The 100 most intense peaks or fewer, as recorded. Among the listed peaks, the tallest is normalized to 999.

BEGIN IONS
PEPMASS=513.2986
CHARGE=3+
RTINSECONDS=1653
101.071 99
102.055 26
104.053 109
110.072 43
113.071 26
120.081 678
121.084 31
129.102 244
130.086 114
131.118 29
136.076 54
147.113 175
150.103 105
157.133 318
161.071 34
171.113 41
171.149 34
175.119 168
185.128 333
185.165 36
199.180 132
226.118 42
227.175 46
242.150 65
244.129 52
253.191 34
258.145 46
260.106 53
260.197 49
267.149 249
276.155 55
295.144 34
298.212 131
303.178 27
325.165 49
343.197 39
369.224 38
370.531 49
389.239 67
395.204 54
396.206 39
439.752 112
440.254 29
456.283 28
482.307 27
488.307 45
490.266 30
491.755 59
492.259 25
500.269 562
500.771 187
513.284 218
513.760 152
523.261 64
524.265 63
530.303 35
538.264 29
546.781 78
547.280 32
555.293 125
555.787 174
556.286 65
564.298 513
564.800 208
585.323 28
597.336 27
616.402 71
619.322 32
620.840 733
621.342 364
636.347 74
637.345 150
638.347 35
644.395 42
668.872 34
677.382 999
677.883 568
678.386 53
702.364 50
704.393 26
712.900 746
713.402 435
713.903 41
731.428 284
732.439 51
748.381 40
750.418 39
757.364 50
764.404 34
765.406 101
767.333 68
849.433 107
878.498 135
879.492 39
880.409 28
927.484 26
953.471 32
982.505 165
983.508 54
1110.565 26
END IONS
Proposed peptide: LALIQPSREQVQR
Certainty: 99%
Modifications: none | Molecular formula: C66H116N22O20 | Monoisotopic mass: 1536.8736 Da | Bond coverage: 8 of 12 | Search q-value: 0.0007 | Protein match: Phosphoserine phosphatase (PSPH, P78330) | Precursor neutral mass: 1536.874 Da | Order not shown by the fragments: P6-E9, Q10-V11
Marked peaks:
m/z 175.12: y1
m/z 303.18: y2
m/z 530.30: y4
m/z 500.27: y8++
m/z 564.30: y9++
m/z 620.84: y10++
m/z 677.38: y11++
m/z 712.90: y12++
m/z 185.13: b2
m/z 298.21: b3
m/z 982.51: y8-NH3
m/z 491.76: y8-NH3++
m/z 1110.57: y9-NH3
m/z 555.29: y9-H2O++
m/z 555.79: y9-NH3++
m/z 668.87: y11-NH3++
m/z 704.39: y12-NH3++
m/z 157.13: a2
m/z 199.18: internal LI-CO
m/z 226.12: internal QP
m/z 227.18: internal LI
m/z 242.15: internal IQ
m/z 101.07: Imm-Q
m/z 102.06: Imm-E
m/z 492.26: y8-NH3++ 13C
m/z 500.77: y8++ 13C
m/z 556.29: y9-NH3++ 13C
m/z 564.80: y9++ 13C
m/z 621.34: y10++ 13C
m/z 677.88: y11++ 13C
m/z 678.39: y11++ 13C2
m/z 713.40: y12++ 13C
m/z 713.90: y12++ 13C2
m/z 983.51: y8-NH3 13C

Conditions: The sample comes from Homo sapiens. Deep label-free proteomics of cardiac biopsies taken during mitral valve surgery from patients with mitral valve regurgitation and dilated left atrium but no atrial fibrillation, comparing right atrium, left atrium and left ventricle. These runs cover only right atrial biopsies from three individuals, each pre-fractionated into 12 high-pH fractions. Peptides were generated by digestion with trypsin. Mass spectrometer Q Exactive, fragmentation HCD.